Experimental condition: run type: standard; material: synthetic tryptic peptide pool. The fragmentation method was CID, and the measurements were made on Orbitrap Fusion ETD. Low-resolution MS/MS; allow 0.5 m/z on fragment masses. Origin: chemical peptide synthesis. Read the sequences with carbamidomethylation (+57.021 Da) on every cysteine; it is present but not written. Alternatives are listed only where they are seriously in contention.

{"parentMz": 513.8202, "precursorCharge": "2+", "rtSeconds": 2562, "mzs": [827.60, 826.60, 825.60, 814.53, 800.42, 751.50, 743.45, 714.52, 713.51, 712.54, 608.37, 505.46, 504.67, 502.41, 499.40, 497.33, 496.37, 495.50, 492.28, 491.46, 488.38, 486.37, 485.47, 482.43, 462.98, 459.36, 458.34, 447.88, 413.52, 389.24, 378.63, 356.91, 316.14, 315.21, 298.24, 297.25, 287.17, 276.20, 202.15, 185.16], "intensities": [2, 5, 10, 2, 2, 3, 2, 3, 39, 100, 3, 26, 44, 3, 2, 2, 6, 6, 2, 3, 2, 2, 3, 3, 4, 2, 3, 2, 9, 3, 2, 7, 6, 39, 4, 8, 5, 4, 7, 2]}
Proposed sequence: NSLPILLTR
Conf.: confident, 99%
Other contenders: none in contention
Modifications: none
Precursor mass error: +2.4 ppm
Explained intensity: 75%
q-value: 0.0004
Measured neutral mass: 1025.626 Da
Stretches of unproven order: N1-S2, P4-I5, T8-R9
Labelled peaks:
ion	m/z
y6	712.54
prec-H2O²⁺	504.67
b3	315.21
y6 13C	713.51
y7	825.60
y7²⁺	413.52
b3-H2O	297.25
y6²⁺	356.91
b2	202.15
y7 13C	826.60
a3	287.17
y2	276.20
y3	389.24
b7	751.50
y4	502.41
b2-NH3	185.16